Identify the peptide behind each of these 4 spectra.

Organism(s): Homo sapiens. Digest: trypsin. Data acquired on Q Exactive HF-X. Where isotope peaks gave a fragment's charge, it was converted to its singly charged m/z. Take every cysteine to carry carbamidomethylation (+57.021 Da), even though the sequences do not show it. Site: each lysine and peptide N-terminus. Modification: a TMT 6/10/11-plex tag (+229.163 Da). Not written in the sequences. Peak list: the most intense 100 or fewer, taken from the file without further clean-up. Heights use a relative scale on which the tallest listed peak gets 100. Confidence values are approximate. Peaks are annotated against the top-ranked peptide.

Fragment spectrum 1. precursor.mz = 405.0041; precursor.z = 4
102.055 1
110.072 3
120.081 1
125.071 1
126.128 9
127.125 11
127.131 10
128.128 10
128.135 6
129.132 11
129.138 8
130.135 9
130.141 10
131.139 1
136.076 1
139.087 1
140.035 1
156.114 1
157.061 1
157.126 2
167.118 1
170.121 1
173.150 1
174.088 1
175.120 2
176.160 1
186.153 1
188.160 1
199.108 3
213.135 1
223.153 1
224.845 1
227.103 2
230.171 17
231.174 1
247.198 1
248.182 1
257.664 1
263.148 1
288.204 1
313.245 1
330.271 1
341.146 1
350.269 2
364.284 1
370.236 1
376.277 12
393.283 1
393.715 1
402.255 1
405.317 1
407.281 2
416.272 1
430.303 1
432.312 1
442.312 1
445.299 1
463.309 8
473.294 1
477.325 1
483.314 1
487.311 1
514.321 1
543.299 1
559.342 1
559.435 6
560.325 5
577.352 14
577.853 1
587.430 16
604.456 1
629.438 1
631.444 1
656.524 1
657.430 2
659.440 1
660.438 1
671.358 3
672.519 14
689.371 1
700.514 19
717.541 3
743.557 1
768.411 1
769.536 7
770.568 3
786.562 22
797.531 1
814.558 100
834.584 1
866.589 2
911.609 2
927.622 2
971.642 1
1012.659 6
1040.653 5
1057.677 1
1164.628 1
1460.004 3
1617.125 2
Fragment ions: 376.277 y(1), 463.309 y(2), 577.352 y(3), 587.430 b(1), 700.514 b(2), 814.558 b(3), 911.609 b(4), 1040.653 b(5), 445.299 y(2)-H2O, 223.153 y(2)-H2O++, 559.342 y(3)-H2O, 560.325 y(3)-NH3, 689.371 y(4)-NH3, 393.715 y(5)-NH3++, 797.531 b(3)-NH3, 559.435 a(1), 672.519 a(2), 786.562 a(3), 1012.659 a(5), 199.108 internal-PE-CO, 227.103 internal-PE, 341.146 internal-NPE, 102.055 immonium E, 230.171 intact tag, 126.128 reporter ion, 127.125 reporter ion, 127.131 reporter ion, 128.128 reporter ion, 128.135 reporter ion, 129.132 reporter ion, 129.138 reporter ion, 130.135 reporter ion, 130.141 reporter ion, 131.139 reporter ion, 231.174 intact tag M+1
Match: KINPENSK
Match confidence: near certain
Alternatives: n/a
Calculated monoisotopic mass: 1615.9866 Da; Explained intensity: 82%; Backbone bonds with an ion: 7 of 7; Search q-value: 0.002; Source protein: Nuclear migration protein nudC (NUDC, Q9Y266); Order not shown by the fragments: none

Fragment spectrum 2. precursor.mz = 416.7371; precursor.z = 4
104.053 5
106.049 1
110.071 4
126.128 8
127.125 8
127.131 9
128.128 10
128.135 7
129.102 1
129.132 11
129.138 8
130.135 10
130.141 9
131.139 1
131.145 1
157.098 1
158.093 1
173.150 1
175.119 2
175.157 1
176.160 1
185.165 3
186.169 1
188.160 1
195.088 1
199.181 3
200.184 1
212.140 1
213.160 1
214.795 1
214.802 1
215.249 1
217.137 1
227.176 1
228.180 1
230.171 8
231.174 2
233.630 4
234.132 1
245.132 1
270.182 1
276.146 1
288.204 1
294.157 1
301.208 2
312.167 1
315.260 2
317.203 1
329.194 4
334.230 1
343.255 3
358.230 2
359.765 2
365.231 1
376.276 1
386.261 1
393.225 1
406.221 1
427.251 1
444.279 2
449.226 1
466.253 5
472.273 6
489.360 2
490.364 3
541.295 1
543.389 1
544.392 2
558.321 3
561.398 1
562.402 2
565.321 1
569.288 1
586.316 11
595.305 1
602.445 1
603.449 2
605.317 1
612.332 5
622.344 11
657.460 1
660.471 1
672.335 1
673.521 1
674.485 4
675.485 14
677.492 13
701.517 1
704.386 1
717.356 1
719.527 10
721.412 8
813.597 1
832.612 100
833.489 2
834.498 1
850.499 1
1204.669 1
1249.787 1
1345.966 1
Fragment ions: 175.119 y(1), 329.194 y(3), 466.253 y(4), 233.630 y(4)++, 565.321 y(5), 622.344 y(6), 721.412 y(7), 301.208 b(1), 358.230 b(2), 472.273 b(3), 586.316 b(4), 717.356 b(5), 158.093 y(1)-NH3, 312.167 y(3)-NH3, 449.226 y(4)-NH3, 605.317 y(6)-NH3, 704.386 y(7)-NH3, 569.288 b(4)-NH3, 444.279 a(3), 558.321 a(4), 270.182 internal-LVG, 294.157 internal-GVH, 393.225 internal-VGVH, 104.053 immonium M, 110.071 immonium H, 230.171 intact tag, 126.128 reporter ion, 127.125 reporter ion, 127.131 reporter ion, 128.128 reporter ion, 128.135 reporter ion, 129.132 reporter ion, 129.138 reporter ion, 130.135 reporter ion, 130.141 reporter ion, 131.139 reporter ion, 131.145 reporter ion, 231.174 intact tag M+1, 234.132 y(4)++ M+1
Match: AGNNMLLVGVHGPR
Match confidence: near certain
Alternatives: n/a
Calculated monoisotopic mass: 1662.9191 Da; Explained intensity: 46%; Backbone bonds with an ion: 11 of 13; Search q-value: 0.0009; Source protein: Filamin-A (FLNA, P21333); Order not shown by the fragments: G12-P13

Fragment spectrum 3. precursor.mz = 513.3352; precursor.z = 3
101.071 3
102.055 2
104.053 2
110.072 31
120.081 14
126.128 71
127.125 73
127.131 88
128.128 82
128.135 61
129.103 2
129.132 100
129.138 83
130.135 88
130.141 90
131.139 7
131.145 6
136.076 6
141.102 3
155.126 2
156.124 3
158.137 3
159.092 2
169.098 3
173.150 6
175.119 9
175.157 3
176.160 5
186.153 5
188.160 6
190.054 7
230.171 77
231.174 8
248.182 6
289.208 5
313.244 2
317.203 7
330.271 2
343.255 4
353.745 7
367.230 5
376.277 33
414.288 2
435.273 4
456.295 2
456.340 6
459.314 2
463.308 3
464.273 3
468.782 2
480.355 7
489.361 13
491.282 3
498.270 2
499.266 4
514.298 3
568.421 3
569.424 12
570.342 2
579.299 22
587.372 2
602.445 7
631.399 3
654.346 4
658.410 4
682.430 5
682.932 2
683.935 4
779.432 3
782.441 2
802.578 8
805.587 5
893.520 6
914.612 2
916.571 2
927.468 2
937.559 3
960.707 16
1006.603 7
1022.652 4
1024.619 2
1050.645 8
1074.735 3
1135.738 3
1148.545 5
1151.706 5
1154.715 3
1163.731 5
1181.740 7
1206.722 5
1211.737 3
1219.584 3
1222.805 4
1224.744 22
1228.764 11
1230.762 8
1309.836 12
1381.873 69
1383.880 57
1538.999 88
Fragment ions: 376.277 y(1), 489.361 y(2), 602.445 y(3), 480.355 y(4)++, 1074.735 y(5), 317.203 b(1), 464.273 b(2), 579.299 b(3), 468.782 b(4)++, 289.208 a(1), 120.081 immonium F, 230.171 intact tag, 126.128 reporter ion, 127.125 reporter ion, 127.131 reporter ion, 128.128 reporter ion, 128.135 reporter ion, 129.132 reporter ion, 129.138 reporter ion, 130.135 reporter ion, 130.141 reporter ion, 131.139 reporter ion, 131.145 reporter ion, 231.174 intact tag M+1
Match: SFDKLLK
Match confidence: very likely
Alternatives: n/a
Calculated monoisotopic mass: 1536.9848 Da; Explained intensity: 62%; Backbone bonds with an ion: 6 of 6; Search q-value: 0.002; Order not shown by the fragments: none

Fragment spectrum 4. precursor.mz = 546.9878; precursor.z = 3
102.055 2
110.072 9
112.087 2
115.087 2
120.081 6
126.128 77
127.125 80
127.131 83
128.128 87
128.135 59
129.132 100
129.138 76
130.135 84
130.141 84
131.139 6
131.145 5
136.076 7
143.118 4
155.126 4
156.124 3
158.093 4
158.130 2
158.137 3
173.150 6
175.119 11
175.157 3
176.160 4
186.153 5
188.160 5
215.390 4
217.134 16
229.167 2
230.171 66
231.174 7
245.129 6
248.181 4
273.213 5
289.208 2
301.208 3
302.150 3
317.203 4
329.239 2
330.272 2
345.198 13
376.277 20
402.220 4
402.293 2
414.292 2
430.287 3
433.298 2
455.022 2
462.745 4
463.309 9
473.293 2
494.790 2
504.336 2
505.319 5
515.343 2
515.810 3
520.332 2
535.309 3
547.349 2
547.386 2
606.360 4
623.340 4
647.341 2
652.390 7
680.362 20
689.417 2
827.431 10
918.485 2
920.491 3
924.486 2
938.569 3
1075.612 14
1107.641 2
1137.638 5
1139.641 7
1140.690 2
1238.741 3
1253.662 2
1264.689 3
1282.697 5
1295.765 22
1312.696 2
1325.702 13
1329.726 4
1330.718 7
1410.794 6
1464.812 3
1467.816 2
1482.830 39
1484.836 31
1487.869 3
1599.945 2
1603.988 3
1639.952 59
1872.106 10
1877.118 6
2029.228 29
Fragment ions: 376.277 y(1), 505.319 y(2), 652.390 y(3), 1140.690 y(5), 345.198 b(1), 402.220 b(2), 623.340 b(7)-H2O++, 317.203 a(1), 102.055 immonium E, 120.081 immonium F, 230.171 intact tag, 126.128 reporter ion, 127.125 reporter ion, 127.131 reporter ion, 128.128 reporter ion, 128.135 reporter ion, 129.132 reporter ion, 129.138 reporter ion, 130.135 reporter ion, 130.141 reporter ion, 131.139 reporter ion, 131.145 reporter ion, 231.174 intact tag M+1
Match: DGPMKFEK
Match confidence: very likely
Alternatives: n/a
Calculated monoisotopic mass: 1637.9419 Da; Explained intensity: 64%; Backbone bonds with an ion: 6 of 7; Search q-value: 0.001; Source protein: Protein LSM14 homolog A (LSM14A, Q8ND56); Order not shown by the fragments: M4-K5